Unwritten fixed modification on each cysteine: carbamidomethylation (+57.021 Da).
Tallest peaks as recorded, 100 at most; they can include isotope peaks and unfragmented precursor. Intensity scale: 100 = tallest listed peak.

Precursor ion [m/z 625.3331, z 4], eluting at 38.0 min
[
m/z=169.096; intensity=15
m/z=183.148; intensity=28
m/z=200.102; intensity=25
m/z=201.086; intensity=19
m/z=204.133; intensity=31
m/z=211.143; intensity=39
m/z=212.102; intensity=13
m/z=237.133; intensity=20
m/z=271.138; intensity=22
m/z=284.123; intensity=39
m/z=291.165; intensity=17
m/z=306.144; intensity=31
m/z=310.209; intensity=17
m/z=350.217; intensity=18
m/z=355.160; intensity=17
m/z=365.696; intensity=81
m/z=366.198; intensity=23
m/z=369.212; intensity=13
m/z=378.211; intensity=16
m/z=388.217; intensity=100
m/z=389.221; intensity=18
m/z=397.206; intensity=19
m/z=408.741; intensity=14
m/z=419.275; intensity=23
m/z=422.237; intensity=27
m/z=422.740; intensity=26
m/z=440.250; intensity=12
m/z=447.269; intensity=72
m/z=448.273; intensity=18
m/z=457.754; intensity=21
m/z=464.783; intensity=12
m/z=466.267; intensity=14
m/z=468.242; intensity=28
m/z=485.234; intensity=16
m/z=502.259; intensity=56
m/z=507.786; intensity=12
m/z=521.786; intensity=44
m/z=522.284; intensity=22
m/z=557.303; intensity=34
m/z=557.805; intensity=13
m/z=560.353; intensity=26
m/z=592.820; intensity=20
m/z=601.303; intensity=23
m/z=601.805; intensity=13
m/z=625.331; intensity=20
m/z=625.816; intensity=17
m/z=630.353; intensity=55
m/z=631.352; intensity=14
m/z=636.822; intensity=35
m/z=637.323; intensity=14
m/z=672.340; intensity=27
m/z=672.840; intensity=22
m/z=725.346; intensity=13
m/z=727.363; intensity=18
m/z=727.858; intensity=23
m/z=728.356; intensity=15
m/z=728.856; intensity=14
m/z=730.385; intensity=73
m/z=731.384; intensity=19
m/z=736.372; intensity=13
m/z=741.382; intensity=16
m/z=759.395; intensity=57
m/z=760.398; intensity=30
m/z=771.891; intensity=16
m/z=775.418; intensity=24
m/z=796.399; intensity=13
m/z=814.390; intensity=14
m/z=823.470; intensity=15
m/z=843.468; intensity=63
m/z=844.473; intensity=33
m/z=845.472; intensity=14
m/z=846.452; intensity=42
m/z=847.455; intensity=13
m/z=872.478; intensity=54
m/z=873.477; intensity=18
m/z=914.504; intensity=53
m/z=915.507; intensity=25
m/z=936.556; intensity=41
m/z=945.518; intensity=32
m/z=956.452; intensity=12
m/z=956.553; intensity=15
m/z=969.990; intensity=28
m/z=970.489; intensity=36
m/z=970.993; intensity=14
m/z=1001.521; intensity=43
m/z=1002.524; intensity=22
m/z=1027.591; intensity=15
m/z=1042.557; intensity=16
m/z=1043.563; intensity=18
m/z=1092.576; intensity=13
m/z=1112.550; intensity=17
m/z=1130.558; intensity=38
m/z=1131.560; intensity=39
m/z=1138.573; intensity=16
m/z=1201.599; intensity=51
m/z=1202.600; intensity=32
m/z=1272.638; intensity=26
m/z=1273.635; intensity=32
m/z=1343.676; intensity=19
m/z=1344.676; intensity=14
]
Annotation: 204.133 -> y2, 291.165 -> y3, 388.217 -> y4, 502.259 -> y5, 630.353 -> y6, 759.395 -> y7, 872.478 -> y8, 1001.521 -> y9, 1130.558 -> y10, 1201.599 -> y11, 601.303 -> y11++, 1272.638 -> y12, 636.822 -> y12++, 1343.676 -> y13, 672.340 -> y13++, 736.372 -> y14++, 771.891 -> y15++, 969.990 -> y19++, 211.143 -> b2, 560.353 -> b5, 843.468 -> b8, 422.237 -> b8++, 956.553 -> b9, 1027.591 -> b10, 485.234 -> y5-NH3, 741.382 -> y7-H2O, 1112.550 -> y10-H2O, 727.363 -> y14-H2O++, 727.858 -> y14-NH3++, 183.148 -> a2, 625.331 -> parent++++, 169.096 -> int. PA, 200.102 -> int. AQ, 201.086 -> int. AE, 212.102 -> int. NP, 237.133 -> int. VH, 271.138 -> int. AQA, 284.123 -> int. PAD, 310.209 -> int. PLV, 350.217 -> int. LVH, 397.206 -> int. PADI, 447.269 -> int. PLVH, 468.242 -> int. PADIA, 389.221 -> y4 isotope, 422.740 -> b8++ isotope, 448.273 -> int. PLVH isotope, 601.805 -> y11++ isotope, 631.352 -> y6 isotope, 637.323 -> y12++ isotope, 672.840 -> y13++ isotope, 728.356 -> y14-NH3++ isotope, 728.856 -> y14-NH3++ 2nd isotope, 760.398 -> y7 isotope, 844.473 -> b8 isotope, 845.472 -> b8 2nd isotope, 873.477 -> y8 isotope, 970.489 -> y19++ isotope, 970.993 -> y19++ 2nd isotope, 1002.524 -> y9 isotope, 1131.560 -> y10 isotope, 1202.600 -> y11 isotope, 1273.635 -> y12 isotope, 1344.676 -> y13 isotope
Suggested sequence: IPLVHPADIAQAAAEELEKNPSGK
Probability: 0.99
PTMs: none
Elemental formula: C110H180N30O36
Mass error: -5.7 ppm
Explained intensity: 66%
Backbone bonds with an ion: 17 of 23
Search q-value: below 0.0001
Protein's organism: Flavobacterium johnsoniae
Order not fixed by the main ion series: I1-P2, L3-H5, P6-D8, G23-K24

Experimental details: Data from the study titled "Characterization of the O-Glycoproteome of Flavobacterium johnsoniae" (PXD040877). Derived from Flavobacterium johnsoniae UW101. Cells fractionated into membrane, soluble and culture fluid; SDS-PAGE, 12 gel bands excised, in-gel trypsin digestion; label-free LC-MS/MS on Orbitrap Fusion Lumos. Sample details: strain: UW101; material: soluble fraction; extract: SDS-PAGE gel bands, trypsin digest. enzyme=trypsin. Tandem mass spectra were obtained on Orbitrap Fusion Lumos.